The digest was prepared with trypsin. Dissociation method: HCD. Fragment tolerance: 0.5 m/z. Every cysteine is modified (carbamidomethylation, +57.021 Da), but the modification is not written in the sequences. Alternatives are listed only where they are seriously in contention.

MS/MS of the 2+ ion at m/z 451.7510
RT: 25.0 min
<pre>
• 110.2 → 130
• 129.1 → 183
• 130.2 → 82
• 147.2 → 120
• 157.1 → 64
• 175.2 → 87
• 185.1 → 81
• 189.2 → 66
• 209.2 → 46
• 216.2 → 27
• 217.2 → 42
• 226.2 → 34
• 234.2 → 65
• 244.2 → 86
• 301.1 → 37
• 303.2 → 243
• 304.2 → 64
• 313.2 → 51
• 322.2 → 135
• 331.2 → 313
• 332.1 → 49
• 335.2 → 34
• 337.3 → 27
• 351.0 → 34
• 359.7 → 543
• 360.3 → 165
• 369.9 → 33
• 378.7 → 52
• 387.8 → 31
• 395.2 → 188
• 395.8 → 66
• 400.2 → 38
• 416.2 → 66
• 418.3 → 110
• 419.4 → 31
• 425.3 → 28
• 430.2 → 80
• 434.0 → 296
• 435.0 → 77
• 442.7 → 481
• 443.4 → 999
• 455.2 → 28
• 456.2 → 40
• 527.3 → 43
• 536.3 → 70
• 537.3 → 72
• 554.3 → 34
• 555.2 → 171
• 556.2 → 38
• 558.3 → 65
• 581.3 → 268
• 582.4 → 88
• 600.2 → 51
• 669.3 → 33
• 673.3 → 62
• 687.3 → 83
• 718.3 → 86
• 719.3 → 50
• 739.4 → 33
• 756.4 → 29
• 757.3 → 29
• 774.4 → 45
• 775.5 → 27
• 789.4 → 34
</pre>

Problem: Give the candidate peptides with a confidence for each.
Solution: QTDKVPSK
Confidence in the match: 0.99

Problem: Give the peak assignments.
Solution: y1-H2O (129.1), y1 (147.2), y2-NH3 (217.2), y2 (234.2), y3-H2O (313.2), y3 (331.2), y4 (430.2), p-H2O++ (442.7), b4-H2O (455.2), b4-NH3 (456.2), b5-H2O (554.3), b5-NH3 (555.2), b5-NH3 M+1 (556.2), y5 (558.3), b6 (669.3), y6 (673.3), b7-NH3 (739.4), y7 (774.4), y7 M+1 (775.5)

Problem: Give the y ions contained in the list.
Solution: y1, y2, y3, y4, y5, y6 and y7.

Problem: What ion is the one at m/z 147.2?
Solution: The signal at m/z 147.2 corresponds to y1, namely the last residue (K), charge 1+.

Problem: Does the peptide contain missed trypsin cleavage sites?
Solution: The chain stayed uncut after K4, which makes 1.

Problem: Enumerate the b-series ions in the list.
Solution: b6.